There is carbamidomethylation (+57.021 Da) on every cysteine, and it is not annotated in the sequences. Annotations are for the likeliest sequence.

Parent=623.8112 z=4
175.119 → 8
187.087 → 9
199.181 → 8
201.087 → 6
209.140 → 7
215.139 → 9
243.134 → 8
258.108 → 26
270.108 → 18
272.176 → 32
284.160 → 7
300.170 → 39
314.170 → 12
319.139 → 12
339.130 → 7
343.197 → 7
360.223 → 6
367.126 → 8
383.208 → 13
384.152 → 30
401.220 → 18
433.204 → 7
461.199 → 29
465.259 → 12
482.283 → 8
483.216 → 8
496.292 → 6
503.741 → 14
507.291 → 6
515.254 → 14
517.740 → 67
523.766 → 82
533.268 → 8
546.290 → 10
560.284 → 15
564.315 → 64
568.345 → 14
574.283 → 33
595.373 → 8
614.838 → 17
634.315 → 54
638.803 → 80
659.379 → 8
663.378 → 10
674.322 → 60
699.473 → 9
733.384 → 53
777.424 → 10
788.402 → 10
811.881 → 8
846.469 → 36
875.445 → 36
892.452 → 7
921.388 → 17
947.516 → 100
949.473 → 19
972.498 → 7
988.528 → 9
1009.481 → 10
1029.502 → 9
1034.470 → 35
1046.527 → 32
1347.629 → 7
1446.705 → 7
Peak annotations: 360.22 (y3), 507.29 (y4), 564.32 (y5), 663.38 (y6), 777.42 (y7), 892.45 (y8), 949.47 (y9), 1046.53 (y10), 523.77 (y10++), 921.39 (b8), 461.20 (b8++), 1034.47 (b9), 517.74 (b9++), 574.28 (b10++), 638.80 (b11++), 1347.63 (b12), 674.32 (b12++), 1446.71 (b13), 515.25 (b14+++), 343.20 (y3-NH3), 1029.50 (y10-NH3), 201.09 (int EA), 215.14 (int IE-CO), 243.13 (int IE), 270.11 (int PGD), 314.17 (int EAL), 319.14 (int GFN), 384.15 (int PGDN)
Best hit: SVEMHHEALIEAVPGDNVGFNVK
Conf.: almost certain, 99%
PTMs: none | Formula: C109H170N30O35S | Theoretical neutral mass: 2491.2166 Da | Intensity explained: 52% | Cleavages seen: 13 of 22 | Protein match: Elongation factor 1-alpha (PSYICH_LOCUS4170, A0A9P0CKU5) | Position in protein: 291-313 | Residues whose order the peaks leave open: S1-A8, N21-K23
Probable co-eluting peptide: LWTLVTEQTR (2+, m/z 623.85): 175.12 (y1), 300.17 (b2), 401.22 (b3), 533.27 (y4), 634.32 (y5), 733.38 (y6), 846.47 (y7), 947.52 (y8)

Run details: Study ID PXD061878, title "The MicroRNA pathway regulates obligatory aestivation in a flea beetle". The origin of the sample is Psylliodes chrysocephalus. The protease here was trypsin. Spectra were acquired by HCD fragmentation; the instrument was Q Exactive.